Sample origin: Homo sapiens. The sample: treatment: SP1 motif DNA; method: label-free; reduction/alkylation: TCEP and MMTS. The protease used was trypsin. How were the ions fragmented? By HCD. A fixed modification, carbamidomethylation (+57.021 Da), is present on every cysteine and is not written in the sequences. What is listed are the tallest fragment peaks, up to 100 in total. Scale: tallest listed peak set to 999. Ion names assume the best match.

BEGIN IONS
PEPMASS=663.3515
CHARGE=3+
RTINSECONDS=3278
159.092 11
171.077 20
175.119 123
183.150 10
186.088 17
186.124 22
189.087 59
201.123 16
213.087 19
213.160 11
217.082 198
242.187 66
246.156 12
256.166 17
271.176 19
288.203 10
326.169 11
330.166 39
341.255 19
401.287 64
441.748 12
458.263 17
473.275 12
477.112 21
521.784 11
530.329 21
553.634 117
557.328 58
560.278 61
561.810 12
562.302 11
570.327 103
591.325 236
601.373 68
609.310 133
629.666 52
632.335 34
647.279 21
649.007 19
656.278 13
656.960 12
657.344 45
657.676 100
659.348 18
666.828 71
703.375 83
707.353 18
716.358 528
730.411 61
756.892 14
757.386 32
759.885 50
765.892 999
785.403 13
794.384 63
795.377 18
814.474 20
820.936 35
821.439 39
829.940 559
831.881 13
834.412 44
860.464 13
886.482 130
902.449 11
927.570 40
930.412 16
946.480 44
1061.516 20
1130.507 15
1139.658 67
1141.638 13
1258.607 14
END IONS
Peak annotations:
765.892: y13++
829.940: y14++
716.358: y12++
591.325: y15+++
217.082: b2
609.310: y10++
886.482: y15++
175.119: y1
657.676: precursor-NH3+++
666.828: y11++
601.373: y5
242.187: int(IK)
401.287: y3
794.384: b14++
730.411: y6
189.087: a2
557.328: b5
629.666: y16+++
657.344: precursor-H2O+++
946.480: y8
330.166: b3
821.439: y14-H2O++ M+1
820.936: y14-H2O++
757.386: y13-NH3++
530.329: y4
1061.516: y9
341.255: int(IKV)
271.176: y2-NH3
707.353: y12-H2O++
458.263: b4
756.892: y13-H2O++
521.784: b9++
288.203: y2
Candidate: TDIKVVDRDSEEAEIIR (confidence 0.99)
Modifications: none; Formula: C83H142N24O32; Calculated mass: 1987.0222 Da; Mass error: +5.3 ppm; From protein: Poly [ADP-ribose] polymerase 1 (PARP1, P09874); Location: 799-815; Protein's organism: Homo sapiens; Neutral mass: 1987.033 Da